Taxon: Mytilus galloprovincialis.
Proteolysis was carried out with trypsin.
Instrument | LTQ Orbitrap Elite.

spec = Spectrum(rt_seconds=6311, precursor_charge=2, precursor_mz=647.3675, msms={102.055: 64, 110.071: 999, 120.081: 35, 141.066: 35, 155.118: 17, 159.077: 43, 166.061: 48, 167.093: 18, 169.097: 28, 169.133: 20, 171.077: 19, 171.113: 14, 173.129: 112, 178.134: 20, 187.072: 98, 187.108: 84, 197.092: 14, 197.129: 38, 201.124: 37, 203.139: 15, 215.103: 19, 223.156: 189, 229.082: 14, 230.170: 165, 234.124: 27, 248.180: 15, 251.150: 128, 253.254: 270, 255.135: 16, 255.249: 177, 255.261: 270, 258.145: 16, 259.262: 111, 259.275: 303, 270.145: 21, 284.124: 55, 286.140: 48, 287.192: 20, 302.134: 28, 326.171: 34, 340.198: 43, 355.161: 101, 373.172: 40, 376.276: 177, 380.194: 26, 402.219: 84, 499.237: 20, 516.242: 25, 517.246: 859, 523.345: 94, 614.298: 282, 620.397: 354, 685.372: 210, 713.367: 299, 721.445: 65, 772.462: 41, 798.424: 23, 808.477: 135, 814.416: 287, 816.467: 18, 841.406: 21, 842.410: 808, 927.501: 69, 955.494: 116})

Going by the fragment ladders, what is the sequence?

With a charge of 2+, the precursor at m/z 647.3675 amounts to 1292.720 Da as a neutral molecule.

y series (read from the C-terminus; start 19.018, water plus a proton):
y1 376.276: +357.258 = K(+229.16)
y2 523.345: +147.069 = F
y3 620.397: +97.052 = P
y4 721.445: +101.048 = T
y5 808.477: +87.032 = S
Last y ion to MH+: 485.25 = a gap that this step does not resolve

b series, read from the N-terminus, starting from a proton (1.007):
b? 187.072: +186.065 = a gap (could be W, or A + D, or E + G, in either order)
b? 286.140: +99.068 = V
b? 373.172: +87.032 = S

Across the two ladders, b 373.172 to the complement of y 808.477: 113.09 = L/I

Partial sequence: <186.065>VSLSTPFK(tmt). I and L are not distinguished.

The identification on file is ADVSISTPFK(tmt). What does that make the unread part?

The gap of 186.065 is AD, calculated 186.064.
Whole peptide: calculated 1292.718 Da, measured 1292.720.

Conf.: 99%
Fragment matches: F immonium (120.081); a2+ (159.077); b2+ (187.072); intact tag (230.170); a3+ (258.145); b3+ (286.140); b4-H2O+ (355.161); b4+ (373.172); y1+ (376.276); y2+ (523.345); y3+ (620.397); y4+ (721.445); y5+ (808.477)